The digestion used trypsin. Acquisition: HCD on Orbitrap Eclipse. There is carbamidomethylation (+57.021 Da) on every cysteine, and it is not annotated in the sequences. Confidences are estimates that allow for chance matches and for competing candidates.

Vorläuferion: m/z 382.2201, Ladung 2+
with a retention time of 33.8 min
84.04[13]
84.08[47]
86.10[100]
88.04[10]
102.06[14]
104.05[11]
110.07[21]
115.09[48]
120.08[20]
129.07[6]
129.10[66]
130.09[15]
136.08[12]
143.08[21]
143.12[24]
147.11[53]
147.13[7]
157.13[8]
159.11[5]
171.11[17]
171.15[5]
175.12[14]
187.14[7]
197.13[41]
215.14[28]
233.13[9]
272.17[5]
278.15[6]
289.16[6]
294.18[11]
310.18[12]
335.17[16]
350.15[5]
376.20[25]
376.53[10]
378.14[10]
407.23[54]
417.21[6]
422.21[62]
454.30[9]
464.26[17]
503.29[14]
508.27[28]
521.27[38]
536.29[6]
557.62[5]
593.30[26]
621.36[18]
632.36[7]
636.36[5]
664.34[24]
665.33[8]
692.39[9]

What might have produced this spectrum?
AAITPYK (99%)

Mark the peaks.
{"84.08": "imm(K-NH3)", "86.10": "imm(L/I)", "115.09": "a2", "129.10": "y1-H2O", "130.09": "y1-NH3", "136.08": "imm(Y)", "143.08": "b2", "147.11": "y1", "310.18": "y2", "407.23": "y3", "508.27": "y4", "621.36": "y5", "692.39": "y6"}

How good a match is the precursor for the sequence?
Referenced to the computed m/z of 382.2211, the error is -2.5 ppm.

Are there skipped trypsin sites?
None were missed.

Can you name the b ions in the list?
b2.